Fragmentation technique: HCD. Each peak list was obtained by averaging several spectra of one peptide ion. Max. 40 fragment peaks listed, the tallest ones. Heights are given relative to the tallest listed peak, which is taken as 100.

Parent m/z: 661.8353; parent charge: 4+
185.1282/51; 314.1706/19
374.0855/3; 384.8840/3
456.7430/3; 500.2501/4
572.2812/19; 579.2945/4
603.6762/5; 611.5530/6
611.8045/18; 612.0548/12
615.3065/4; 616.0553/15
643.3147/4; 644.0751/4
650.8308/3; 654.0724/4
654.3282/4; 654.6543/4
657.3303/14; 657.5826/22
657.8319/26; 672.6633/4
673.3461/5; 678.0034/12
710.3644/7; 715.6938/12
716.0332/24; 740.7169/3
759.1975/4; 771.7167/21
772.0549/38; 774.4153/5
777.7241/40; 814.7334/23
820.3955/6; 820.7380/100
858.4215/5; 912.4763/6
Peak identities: 654.3282 (y_15^3) | 678.0034 (y_16^3 +A) | 715.6938 (y_17^3 +L) | 777.7241 (y_18^3 +W) | 820.7380 (y_19^3 +E) | 644.0751 (y_20^4 +L) | 185.1282 (b_2 +AL) | 314.1706 (b_3 +E) | 500.2501 (b_4 +W) | 912.4763 (b_8) | 657.3303 (prec-H2O^4) | 657.5826 (prec-NH3^4) | 654.6543 (y_15^3+i) | 657.8319 (prec-NH3^4+i) | 716.0332 (y_17^3+i)
Call: ALEWLADIWWDDK[+15.9949]KHYNPSLK [high]
Elemental formula: C125H178N30O34
Calculated monoisotopic mass: 2643.3122 Da
Share of listed intensity explained: 60%